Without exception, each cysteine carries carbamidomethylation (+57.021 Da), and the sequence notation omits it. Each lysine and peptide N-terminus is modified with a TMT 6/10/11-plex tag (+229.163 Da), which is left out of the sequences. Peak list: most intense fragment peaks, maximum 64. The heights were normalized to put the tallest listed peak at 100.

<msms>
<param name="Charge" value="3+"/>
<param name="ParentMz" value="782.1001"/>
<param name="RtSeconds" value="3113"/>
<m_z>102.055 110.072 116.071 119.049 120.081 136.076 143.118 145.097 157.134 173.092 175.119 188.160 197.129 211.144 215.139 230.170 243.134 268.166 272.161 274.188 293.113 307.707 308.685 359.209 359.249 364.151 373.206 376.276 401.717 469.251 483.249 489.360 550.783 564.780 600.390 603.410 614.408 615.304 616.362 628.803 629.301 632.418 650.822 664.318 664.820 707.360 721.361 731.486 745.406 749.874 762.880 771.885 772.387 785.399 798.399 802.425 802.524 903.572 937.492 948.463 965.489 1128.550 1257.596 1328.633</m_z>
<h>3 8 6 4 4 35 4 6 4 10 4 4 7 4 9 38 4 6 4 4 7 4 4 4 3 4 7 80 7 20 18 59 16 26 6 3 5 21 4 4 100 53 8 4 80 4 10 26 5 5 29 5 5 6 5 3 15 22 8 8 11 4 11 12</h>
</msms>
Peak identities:
376.276,y1
489.360,y2
632.418,y3
731.486,y4
802.524,y5
903.572,y6
616.362,b3
308.685,b3²⁺
745.406,b4
373.206,b4²⁺
802.425,b5
401.717,b5²⁺
965.489,b6
483.249,b6²⁺
1128.550,b7
564.780,b7²⁺
1257.596,b8
629.301,b8²⁺
1328.633,b9
664.820,b9²⁺
721.361,b10²⁺
771.885,b11²⁺
359.249,y1-NH3
614.408,y3-H2O
307.707,y3-H2O²⁺
785.399,b5-NH3
948.463,b6-NH3
762.880,b11-H2O²⁺
798.399,b12-H2O²⁺
937.492,a6
145.097,int. TA-CO
173.092,int. TA
197.129,int. IT-H2O
215.139,int. IT
243.134,int. VE[+14.0157]
272.161,int. TAV
293.113,int. YE
364.151,int. YEA
102.055,immonium E
136.076,immonium Y
230.170,tag ion
772.387,b11²⁺ isotope
Top candidate: RTEEGYYEAITAVE[+14.0157]LK
Match confidence: 0.90
Modified residues: methylation on E14
Theoretical neutral mass: 2343.2728 Da
Precursor mass error: +2.4 ppm
Matched intensity: 84%
Source protein: Titin (Ttn, A2ASS6)
Protein's organism: Mus musculus
Measured neutral mass: 2343.278 Da
Order not fixed by the main ion series: R1-E3

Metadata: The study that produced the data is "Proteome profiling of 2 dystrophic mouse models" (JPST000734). Species: Mus musculus. The sample: strain: C57BL/6 background; material: tibialis anterior muscle; health: mixed: healthy and Duchenne muscular dystrophy models; time: 16 weeks of age; multiplexed genotypes: wild type, mdx, mdx52 (3 mice each); fraction: IEF fraction 66. Digestion enzyme: trypsin. Instrument = Q Exactive; fragmentation = HCD.